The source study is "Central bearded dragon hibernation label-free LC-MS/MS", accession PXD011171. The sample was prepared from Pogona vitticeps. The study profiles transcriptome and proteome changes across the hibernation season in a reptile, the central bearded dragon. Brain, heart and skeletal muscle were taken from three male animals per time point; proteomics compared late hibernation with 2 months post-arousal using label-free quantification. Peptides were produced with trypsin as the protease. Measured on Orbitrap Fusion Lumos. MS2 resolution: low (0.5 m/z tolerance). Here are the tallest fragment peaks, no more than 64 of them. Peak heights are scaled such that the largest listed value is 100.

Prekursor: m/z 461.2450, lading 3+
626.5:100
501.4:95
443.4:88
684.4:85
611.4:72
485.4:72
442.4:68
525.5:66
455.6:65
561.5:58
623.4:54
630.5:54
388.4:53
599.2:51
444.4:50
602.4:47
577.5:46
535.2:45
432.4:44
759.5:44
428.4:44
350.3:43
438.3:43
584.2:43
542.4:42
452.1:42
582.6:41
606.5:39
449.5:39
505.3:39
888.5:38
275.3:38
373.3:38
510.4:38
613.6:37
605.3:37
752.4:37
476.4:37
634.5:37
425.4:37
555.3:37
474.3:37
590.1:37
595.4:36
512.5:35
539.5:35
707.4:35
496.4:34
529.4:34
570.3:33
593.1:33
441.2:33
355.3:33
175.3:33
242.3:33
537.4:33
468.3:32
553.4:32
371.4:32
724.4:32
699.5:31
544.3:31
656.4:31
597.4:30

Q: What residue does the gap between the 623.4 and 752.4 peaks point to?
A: The residue mass of glutamate (E) is 129.0, which matches the gap of 129.0.

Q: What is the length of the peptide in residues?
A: The peptide is 11 residues long.

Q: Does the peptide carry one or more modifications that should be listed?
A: None.

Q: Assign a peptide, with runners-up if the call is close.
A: KDESYEELLKK
Match confidence: almost certain, 98%

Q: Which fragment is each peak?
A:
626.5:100 ?
501.4:95 y4
443.4:88 ?
684.4:85 ?
611.4:72 ?
485.4:72 ?
442.4:68 ?
525.5:66 ?
455.6:65 parent-H2O^3
561.5:58 ?
623.4:54 b5
630.5:54 y5
388.4:53 y3
599.2:51 ?
444.4:50 ?
602.4:47 ?
577.5:46 ?
535.2:45 ?
432.4:44 ?
759.5:44 y6
428.4:44 ?
350.3:43 ?
438.3:43 ?
584.2:43 ?
542.4:42 ?
452.1:42 ?
582.6:41 ?
606.5:39 ?
449.5:39 ?
505.3:39 y8^2
888.5:38 ?
275.3:38 y2
373.3:38 b3
510.4:38 ?
613.6:37 ?
605.3:37 ?
752.4:37 b6
476.4:37 ?
634.5:37 ?
425.4:37 ?
555.3:37 ?
474.3:37 ?
590.1:37 ?
595.4:36 ?
512.5:35 ?
539.5:35 ?
707.4:35 ?
496.4:34 ?
529.4:34 ?
570.3:33 ?
593.1:33 ?
441.2:33 b7^2
355.3:33 ?
175.3:33 ?
242.3:33 ?
537.4:33 ?
468.3:32 ?
553.4:32 ?
371.4:32 ?
724.4:32 ?
699.5:31 ?
544.3:31 ?
656.4:31 ?
597.4:30 ?

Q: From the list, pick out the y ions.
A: y2, y3, y4, y5, y6 and y8.

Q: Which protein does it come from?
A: Titin (TTN, A0ABM5EUM0), residues 1969 to 1979.

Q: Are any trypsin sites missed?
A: 2 missed: after K1 and K10.

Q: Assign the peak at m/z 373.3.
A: m/z 373.3, ion b3, the first 3 residues (KDE), charge 1+.